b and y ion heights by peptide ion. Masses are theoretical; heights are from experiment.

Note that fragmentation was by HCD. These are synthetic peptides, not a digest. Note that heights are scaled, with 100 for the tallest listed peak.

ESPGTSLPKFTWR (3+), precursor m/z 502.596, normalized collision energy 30
175.119, 9 "y1+"; 217.082, 9 "b2+"; 305.161, 2 "y4++"; 361.198, 5 "y2+"; 369.208, 2 "y5++";
417.735, 41 "y6++"; 462.246, 20 "y3+"; 474.277, 7 "y7++"; 517.793, 14 "y8++"; 568.317, 23 "y9++";
596.827, 100 "y10++"; 609.314, 45 "y4+"; 645.354, 98 "y11++"; 688.870, 5 "y12++"; 737.409, 9 "y5+";
834.462, 59 "y6+"; 947.546, 5 "y7+"; 1034.578, 5 "y8+"; 1192.647, 2 "y10+"

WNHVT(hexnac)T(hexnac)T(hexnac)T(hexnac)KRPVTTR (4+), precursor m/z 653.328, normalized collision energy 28
175.119, 15 "y1+"; 301.130, 34 "b2+"; 438.188, 100 "b3+"; 537.257, 60 "b4+"; 573.336, 4 "y5+";
581.333, 10 "y8++"; 733.396, 36 "y9++"; 770.727, 3 "y13+++"; 885.460, 14 "y10++"

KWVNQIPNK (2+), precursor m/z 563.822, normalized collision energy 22
147.113, 12 "y1+"; 261.156, 8 "y2+"; 315.182, 12 "b2+"; 358.208, 78 "y3+"; 414.250, 11 "b3+";
499.775, 9 "y8++"; 713.394, 25 "y6+"; 769.436, 64 "b6+"; 812.462, 56 "y7+"; 980.531, 13 "b8+";
998.542, 100 "y8+"

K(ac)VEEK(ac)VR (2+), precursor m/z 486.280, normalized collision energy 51
175.119, 100 "y1+"; 270.181, 16 "b2+"; 274.187, 19 "y2+"; 399.224, 7 "b3+"; 444.293, 24 "y3+";
573.336, 21 "y4+"; 702.378, 30 "y5+"; 801.446, 13 "y6+"

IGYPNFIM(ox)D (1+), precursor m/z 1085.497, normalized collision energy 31
281.080, 41 "y2+"; 334.176, 11 "b3+"; 394.164, 21 "y3+"; 431.229, 4 "b4+"; 541.233, 11 "y4+";
545.272, 4 "b5+"; 692.340, 37 "b6+"; 752.328, 100 "y6+"; 805.424, 11 "b7+"; 915.392, 9 "y7+"

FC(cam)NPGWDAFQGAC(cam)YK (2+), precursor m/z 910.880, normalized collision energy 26
147.113, 3 "y1+"; 308.106, 62 "b2+"; 310.176, 4 "y2+"; 422.149, 28 "b3+"; 470.207, 13 "y3+";
541.244, 6 "y4+"; 576.224, 5 "b5+"; 598.265, 25 "y5+"; 700.309, 65 "y12++"; 726.324, 15 "y6+";
757.330, 28 "y13++"; 762.303, 7 "b6+"; 837.345, 4 "y14++"; 873.392, 16 "y7+"; 877.330, 4 "b7+";
944.429, 22 "y8+"; 948.367, 3 "b8+"; 1059.456, 45 "y9+"; 1095.435, 2 "b9+"; 1223.494, 2 "b10+";
1245.536, 17 "y10+"; 1302.557, 19 "y11+"; 1399.610, 100 "y12+"; 1513.653, 23 "y13+"

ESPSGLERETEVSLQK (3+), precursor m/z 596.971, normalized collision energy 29
147.113, 12 "y1+"; 217.082, 10 "b2+"; 275.171, 10 "y2+"; 388.255, 5 "y3+"; 475.287, 12 "y4+";
545.299, 12 "y9++"; 574.356, 12 "y5+"; 609.820, 37 "y10++"; 666.362, 15 "y11++"; 694.873, 68 "y12++";
703.398, 7 "y6+"; 738.389, 100 "y13++"; 786.915, 93 "y14++"; 804.446, 5 "y7+"; 830.431, 5 "y15++"

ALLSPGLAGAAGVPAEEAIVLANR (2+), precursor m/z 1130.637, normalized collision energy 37
175.119, 14 "y1+"; 185.128, 28 "b2+"; 289.162, 6 "y2+"; 298.213, 12 "b3+"; 360.199, 12 "y3+";
385.245, 8 "b4+"; 473.283, 17 "y4+"; 539.319, 8 "b6+"; 572.352, 12 "y5+"; 652.403, 3 "b7+";
685.436, 5 "y6+"; 723.440, 2 "b8+"; 756.473, 18 "y7+"; 851.499, 1 "b10+"; 885.515, 11 "y8+";
1014.558, 4 "y9+"; 1085.595, 3 "y10+"; 1182.648, 100 "y11+"; 1281.716, 7 "y12+"; 1338.738, 29 "y13+";
1409.775, 22 "y14+"; 1480.812, 7 "y15+"; 1537.833, 25 "y16+"; 1608.870, 17 "y17+"; 1721.954, 2 "y18+";
1778.976, 2 "y19+"; 1876.029, 7 "y20+"